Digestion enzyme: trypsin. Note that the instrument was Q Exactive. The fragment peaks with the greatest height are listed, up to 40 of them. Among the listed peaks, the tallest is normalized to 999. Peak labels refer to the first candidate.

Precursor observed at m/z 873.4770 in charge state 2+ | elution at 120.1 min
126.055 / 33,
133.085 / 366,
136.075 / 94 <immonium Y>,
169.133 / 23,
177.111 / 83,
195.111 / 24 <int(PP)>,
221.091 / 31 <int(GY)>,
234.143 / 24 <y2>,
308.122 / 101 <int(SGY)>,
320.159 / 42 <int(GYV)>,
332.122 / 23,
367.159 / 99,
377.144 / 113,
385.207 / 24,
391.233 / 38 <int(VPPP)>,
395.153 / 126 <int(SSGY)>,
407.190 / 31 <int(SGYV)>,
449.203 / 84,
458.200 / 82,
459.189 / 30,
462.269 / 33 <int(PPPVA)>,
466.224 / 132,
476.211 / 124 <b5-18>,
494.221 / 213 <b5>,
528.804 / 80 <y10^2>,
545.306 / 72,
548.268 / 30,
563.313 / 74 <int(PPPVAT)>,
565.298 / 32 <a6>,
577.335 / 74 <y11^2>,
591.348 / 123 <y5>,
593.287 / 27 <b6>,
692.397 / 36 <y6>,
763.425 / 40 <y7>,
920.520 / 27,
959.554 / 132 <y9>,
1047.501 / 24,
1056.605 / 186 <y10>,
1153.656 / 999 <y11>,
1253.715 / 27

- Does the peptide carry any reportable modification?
  No.

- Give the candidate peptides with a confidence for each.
  VSSGYVPPPVATPFISK 99%

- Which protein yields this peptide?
  Zyxin (ZYX, H9ZDD0, Macaca mulatta), residues 168 to 184 (shared; other genes: 1).

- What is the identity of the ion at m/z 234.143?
  m/z 234.143: y2, the last 2 residues (SK), charge 1+.

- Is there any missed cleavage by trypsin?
  No site was missed.